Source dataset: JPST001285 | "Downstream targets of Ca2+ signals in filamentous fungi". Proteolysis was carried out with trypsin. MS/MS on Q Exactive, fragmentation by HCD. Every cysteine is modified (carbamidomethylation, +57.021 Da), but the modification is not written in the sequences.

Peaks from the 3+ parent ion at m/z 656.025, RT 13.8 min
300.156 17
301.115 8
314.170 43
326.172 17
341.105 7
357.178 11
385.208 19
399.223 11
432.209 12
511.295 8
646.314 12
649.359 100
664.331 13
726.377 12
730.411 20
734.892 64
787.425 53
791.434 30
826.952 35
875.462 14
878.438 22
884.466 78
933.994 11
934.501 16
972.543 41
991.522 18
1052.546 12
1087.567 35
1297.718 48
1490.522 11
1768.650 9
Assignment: VVDALGNPIDGKGPINASTK
Probability: 0.99
Mods: none; Formula: C85H144N24O29; Calculated monoisotopic mass: 1965.0531 Da; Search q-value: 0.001; Measured neutral mass: 1965.053 Da; Residues whose order the peaks leave open: G6-N7, P8-I9, G11-K12, P14-K20
Fragment ions: {"internal DAL": 300.156, "b3": 314.170, "internal PID": 326.172, "internal DALG": 357.178, "b4": 385.208, "internal VDAL": 399.223, "y13++": 649.359, "y15-NH3++": 726.377, "y7": 730.411, "y15++": 734.892, "y8": 787.425, "y16++": 791.434, "y17++": 826.952, "y18-H2O++": 875.462, "y18++": 884.466, "y19++": 933.994, "y19++ M+1": 934.501, "y10": 972.543, "y11": 1087.567, "y13": 1297.718}